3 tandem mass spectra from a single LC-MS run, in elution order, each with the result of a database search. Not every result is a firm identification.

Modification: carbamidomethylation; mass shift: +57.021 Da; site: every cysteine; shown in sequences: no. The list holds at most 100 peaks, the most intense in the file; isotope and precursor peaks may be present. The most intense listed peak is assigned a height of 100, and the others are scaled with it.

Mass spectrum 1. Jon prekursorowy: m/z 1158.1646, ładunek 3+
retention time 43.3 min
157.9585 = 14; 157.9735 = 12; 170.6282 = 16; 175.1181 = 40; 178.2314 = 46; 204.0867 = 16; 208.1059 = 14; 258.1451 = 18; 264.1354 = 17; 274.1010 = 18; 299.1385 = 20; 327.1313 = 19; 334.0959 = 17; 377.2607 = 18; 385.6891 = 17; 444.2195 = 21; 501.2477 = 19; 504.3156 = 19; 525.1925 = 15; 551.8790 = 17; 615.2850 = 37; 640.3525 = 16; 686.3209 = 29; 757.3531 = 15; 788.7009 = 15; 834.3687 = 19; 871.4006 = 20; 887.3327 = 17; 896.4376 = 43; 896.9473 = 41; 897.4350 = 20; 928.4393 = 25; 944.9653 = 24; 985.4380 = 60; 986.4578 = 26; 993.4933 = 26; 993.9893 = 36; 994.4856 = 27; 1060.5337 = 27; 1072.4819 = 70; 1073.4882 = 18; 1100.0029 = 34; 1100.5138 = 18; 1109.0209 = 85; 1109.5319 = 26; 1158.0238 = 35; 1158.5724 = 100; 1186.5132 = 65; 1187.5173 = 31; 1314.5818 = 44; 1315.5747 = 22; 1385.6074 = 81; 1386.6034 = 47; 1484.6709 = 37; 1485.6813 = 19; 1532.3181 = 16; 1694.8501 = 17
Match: YYSEGESAGGGSSSS(ph)PPPPLVAQNSGGGGAAGGGPGDR isolated at M+1 (confidence 0.50); alternatively YYSEGESAGGGS(ph)SSSPPPPLVAQNSGGGGAAGGGPGDR isolated at M+1 (confidence 0.15); alternatively YYSEGESAGGGSS(ph)SSPPPPLVAQNSGGGGAAGGGPGDR isolated at M+1 (confidence 0.15); alternatively YYSEGESAGGGSSS(ph)SPPPPLVAQNSGGGGAAGGGPGDR isolated at M+1 (confidence 0.10)
These differ only in where the modification sits.
Peak labels, taking the likeliest candidate: y1 at 175.1181, y4 at 444.2195, y5 at 501.2477, y7 at 615.2850, y8 at 686.3209, y9 at 757.3531, y11 at 871.4006, y12 at 928.4393, y13 at 985.4380, y14 at 1072.4819, y15 at 1186.5132, y16 at 1314.5818, y17 at 1385.6074, y18 at 1484.6709, y20 at 1694.8501, y21^2 at 896.4376, y22^2 at 944.9653, y23^2 at 993.4933, b2 at 327.1313, b8 at 887.3327, b4-H2O at 525.1925, a2 at 299.1385, internal SEG at 274.1010, internal PPPLV at 504.3156, y21^2 isotope at 896.9473, y23^2 isotope at 993.9893, y23^2 2nd isotope at 994.4856, y14 isotope at 1073.4882, y15 isotope at 1187.5173, y16 isotope at 1315.5747, y17 isotope at 1386.6034, y18 isotope at 1485.6813

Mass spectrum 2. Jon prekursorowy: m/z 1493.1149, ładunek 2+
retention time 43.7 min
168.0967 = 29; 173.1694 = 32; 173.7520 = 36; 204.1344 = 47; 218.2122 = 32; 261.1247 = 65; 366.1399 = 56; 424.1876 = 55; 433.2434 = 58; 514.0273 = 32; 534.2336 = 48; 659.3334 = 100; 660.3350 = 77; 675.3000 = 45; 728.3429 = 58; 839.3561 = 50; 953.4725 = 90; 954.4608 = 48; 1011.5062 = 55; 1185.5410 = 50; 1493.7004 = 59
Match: LGEDPYYTENGGGQGYSSGPGAS(ph)PETQGK isolated at M+2 (confidence 0.60); alternatively something else (confidence 0.40)
Peak labels: y2 at 204.1344, y4 at 433.2434, y6 at 659.3334, b6 at 675.3000, y7-H3PO4 at 728.3429, y10-H3PO4 at 953.4725, internal PY at 261.1247, internal PYY at 424.1876, y6 isotope at 660.3350

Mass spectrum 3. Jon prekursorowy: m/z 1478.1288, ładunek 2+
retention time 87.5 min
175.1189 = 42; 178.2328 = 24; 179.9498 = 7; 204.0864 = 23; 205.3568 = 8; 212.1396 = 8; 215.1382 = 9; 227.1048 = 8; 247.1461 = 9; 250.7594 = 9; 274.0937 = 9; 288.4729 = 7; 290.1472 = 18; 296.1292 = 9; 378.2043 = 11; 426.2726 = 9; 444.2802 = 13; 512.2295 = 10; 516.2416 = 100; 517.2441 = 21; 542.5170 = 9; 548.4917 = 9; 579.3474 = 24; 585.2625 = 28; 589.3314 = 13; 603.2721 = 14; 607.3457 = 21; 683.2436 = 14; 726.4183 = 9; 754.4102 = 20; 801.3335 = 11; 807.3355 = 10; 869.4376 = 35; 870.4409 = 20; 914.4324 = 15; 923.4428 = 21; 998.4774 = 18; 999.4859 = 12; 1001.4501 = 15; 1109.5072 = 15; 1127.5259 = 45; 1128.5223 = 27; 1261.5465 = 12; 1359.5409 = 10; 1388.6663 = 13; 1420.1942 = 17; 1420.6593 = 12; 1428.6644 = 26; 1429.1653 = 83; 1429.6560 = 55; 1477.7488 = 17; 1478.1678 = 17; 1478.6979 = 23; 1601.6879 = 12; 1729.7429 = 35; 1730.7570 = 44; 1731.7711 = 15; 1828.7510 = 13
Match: KTTLYFDEEPELEMESLTDS(ph)PEDR isolated at M+1 (confidence 0.95)
Calculated mass: 2953.2464 Da | Residues the ladder does not order: K1-L4, P10-E11, L12-E13, M14-D19, P21-E22
Peak labels: y1 at 175.1189, y2 at 290.1472, y4 at 516.2416, y5 at 683.2436, y11 at 1359.5409, y13^2 at 801.3335, b4 at 444.2802, b5 at 607.3457, b6 at 754.4102, b7 at 869.4376, b8 at 998.4774, b9 at 1127.5259, y5-H3PO4 at 585.2625, y8-H3PO4 at 914.4324, y9-H3PO4 at 1001.4501, y11-H3PO4 at 1261.5465, y15-H3PO4 at 1729.7429, b2-H2O at 212.1396, b4-H2O at 426.2726, b5-H2O at 589.3314, b9-H2O at 1109.5072, a5 at 579.3474, a6 at 726.4183, precursor-H3PO4^2 at 1428.6644, internal TL at 215.1382, internal EP at 227.1048, internal TLY at 378.2043, y4 isotope at 517.2441, b7 isotope at 870.4409, b8 isotope at 999.4859, b9 isotope at 1128.5223, precursor-H3PO4^2 isotope at 1429.1653, precursor-H3PO4^2 2nd isotope at 1429.6560, y15-H3PO4 isotope at 1730.7570, y15-H3PO4 2nd isotope at 1731.7711

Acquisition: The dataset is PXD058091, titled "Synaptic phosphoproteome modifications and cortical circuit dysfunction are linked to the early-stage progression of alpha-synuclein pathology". Biological source: Mus musculus. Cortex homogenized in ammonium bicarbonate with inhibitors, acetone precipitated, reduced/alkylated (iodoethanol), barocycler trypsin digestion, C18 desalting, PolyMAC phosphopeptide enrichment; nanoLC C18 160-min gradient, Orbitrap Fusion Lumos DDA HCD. Recorded for this sample: strain: C57; material: sensorimotor cortex homogenate; treatment: monomeric alpha-synuclein (control); time: 3 months post-injection; extract: phosphopeptide enrichment (PolyMAC). Protease used: trypsin. Fragmentation was carried out by HCD, with Orbitrap Fusion Lumos as the instrument.